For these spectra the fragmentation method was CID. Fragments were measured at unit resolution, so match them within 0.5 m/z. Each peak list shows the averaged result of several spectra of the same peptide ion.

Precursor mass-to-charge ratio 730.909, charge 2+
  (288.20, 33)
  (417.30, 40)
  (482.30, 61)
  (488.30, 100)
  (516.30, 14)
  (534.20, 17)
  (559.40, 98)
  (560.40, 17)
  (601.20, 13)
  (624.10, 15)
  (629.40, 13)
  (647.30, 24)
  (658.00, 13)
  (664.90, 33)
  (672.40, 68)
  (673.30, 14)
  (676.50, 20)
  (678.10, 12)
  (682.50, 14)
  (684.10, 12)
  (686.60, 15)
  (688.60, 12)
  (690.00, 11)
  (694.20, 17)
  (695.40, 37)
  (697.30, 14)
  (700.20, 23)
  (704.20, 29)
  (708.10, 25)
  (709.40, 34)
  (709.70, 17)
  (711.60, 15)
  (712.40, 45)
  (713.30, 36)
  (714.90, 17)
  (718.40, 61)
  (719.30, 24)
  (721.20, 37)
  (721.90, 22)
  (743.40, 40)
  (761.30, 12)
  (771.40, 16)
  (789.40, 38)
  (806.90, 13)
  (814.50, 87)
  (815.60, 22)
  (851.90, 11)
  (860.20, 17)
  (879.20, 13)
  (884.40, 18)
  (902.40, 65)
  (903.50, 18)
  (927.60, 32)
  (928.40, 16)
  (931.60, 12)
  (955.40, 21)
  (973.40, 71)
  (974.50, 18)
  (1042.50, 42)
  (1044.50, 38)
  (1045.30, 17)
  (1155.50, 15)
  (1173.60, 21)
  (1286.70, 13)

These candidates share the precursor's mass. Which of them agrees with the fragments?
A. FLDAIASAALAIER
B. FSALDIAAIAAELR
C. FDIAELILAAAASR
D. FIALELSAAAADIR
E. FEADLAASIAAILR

B = FSALDIAAIAAELR.

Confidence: 99%
Annotation: 288.20 -> y2, 417.30 -> y3, 488.30 -> y4, 516.30 -> b5-H2O, 534.20 -> b5, 559.40 -> y5, 560.40 -> y5+i, 629.40 -> b6-H2O, 647.30 -> b6, 672.40 -> y6, 673.30 -> y6+i, 718.40 -> b7, 719.30 -> b7+i, 721.90 -> precursor-H2O^2, 743.40 -> y7, 771.40 -> b8-H2O, 789.40 -> b8, 814.50 -> y8, 815.60 -> y8+i, 884.40 -> b9-H2O, 902.40 -> b9, 903.50 -> b9+i, 927.60 -> y9, 928.40 -> y9+i, 973.40 -> b10, 974.50 -> b10+i, 1042.50 -> y10, 1044.50 -> b11, 1045.30 -> b11+i, 1173.60 -> b12, 1286.70 -> b13